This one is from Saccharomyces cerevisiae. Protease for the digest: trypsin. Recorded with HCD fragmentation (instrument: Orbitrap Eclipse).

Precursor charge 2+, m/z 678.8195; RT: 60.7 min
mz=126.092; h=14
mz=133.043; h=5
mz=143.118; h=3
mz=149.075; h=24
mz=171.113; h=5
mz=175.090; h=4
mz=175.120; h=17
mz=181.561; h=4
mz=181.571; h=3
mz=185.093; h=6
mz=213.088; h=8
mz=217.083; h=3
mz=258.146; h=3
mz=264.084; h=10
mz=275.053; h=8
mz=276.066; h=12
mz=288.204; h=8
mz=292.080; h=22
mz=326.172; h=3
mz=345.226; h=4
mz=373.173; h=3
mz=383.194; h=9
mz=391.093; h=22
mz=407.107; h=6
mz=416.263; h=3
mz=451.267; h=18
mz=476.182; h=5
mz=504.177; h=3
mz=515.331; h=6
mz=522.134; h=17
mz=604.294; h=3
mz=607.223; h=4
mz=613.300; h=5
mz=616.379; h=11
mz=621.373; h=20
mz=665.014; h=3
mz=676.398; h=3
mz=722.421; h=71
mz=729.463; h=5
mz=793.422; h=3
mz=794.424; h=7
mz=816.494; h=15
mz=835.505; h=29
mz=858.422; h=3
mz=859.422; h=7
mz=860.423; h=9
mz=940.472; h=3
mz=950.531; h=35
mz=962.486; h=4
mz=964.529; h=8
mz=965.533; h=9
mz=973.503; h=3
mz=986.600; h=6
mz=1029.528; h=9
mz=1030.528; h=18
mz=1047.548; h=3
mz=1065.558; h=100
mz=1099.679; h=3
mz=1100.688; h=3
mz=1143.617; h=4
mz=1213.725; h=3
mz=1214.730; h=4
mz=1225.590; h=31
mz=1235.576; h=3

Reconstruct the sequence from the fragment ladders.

The 2+ precursor at m/z 678.8195 corresponds to a neutral mass of 1355.624 Da.

In the y series, reading runs from the C-terminus and begins at water plus a proton (19.018):
y1 175.120: +156.102 = R
y2 288.204: +113.084 = L/I
y3 451.267: +163.063 = Y
y? 621.373: +170.106 = possibly A + V, or G + L/I (order not shown)
y? 722.421: +101.048 = T
y? 835.505: +113.084 = L/I
y? 950.531: +115.026 = D
y? 1065.558: +115.027 = D
y? 1225.590: +160.032 = C(+57.02)
From: last y ion; to: whole peptide (MH+); difference: 131.04 = M

The b series is read from the N-terminus and starts from a proton (1.007):
b2 292.080: +291.073 = possibly C(+57.02) + M (order not shown)
b3 407.107: +115.027 = D
b4 522.134: +115.027 = D

Putting the steps together: MC[Carbamidomethyl]DDLT[170.106]YLR. This is not a full sequence. Mass does not tell L from I, so L stands for either.

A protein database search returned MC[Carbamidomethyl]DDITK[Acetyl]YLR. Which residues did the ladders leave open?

170.106: K[Acetyl], 170.106 by calculation
Total: 1355.621 Da calculated, 1355.624 Da from the precursor.

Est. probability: 0.99
Matched peaks: y1 at 175.120; y2 at 288.204; y3 at 451.267; y4 at 621.373; y5 at 722.421; y6 at 835.505; y7 at 950.531; y8 at 1065.558; y9 at 1225.590; y9++ at 613.300; b2 at 292.080; b3 at 407.107; b4 at 522.134; y8-H2O at 1047.548; y9-H2O++ at 604.294; a2 at 264.084; int(C[Carbamidomethyl]D) at 276.066; int(C[Carbamidomethyl]DD) at 391.093; int(C[Carbamidomethyl]DDI) at 504.177; Imm-K(ac)-NH3 at 126.092; Imm-C(cam) at 133.043; Imm-K(ac) at 143.118